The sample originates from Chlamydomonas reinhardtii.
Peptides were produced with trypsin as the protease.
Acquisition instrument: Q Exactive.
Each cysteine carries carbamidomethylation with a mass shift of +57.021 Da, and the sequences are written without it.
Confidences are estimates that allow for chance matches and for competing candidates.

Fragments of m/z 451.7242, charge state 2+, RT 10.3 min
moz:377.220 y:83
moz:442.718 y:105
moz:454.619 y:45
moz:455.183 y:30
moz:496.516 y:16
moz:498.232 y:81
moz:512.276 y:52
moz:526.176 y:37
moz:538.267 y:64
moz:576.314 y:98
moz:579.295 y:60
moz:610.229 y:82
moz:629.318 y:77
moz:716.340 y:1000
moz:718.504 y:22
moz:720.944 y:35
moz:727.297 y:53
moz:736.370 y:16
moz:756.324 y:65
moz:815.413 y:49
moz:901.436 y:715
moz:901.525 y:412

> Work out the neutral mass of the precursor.
Take the m/z, subtract 1.00728, multiply what remains by 2, and you get 901.434 Da.

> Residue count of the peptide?
It contains 8 residues.

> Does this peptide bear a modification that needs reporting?
No, none.

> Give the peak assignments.
716.340 = y6; 442.718 = parent-H2O++; 377.220 = y3; 629.318 = y5; 756.324 = b7; 815.413 = y7

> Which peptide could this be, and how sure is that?
SVSDHVMK
Certainty: 98%
Alternative assignments: n/a

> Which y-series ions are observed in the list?
y3, y5, y6 and y7.

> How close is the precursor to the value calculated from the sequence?
The calculated m/z equals 451.7237; accordingly, the error equals +1.2 ppm.

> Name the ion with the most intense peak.
What appears at m/z 716.340 is y6, namely the last 6 residues (SDHVMK), charge 1+.

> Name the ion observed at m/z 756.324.
That peak, m/z 756.324, is b7: the first 7 residues (SVSDHVM), charge 1+.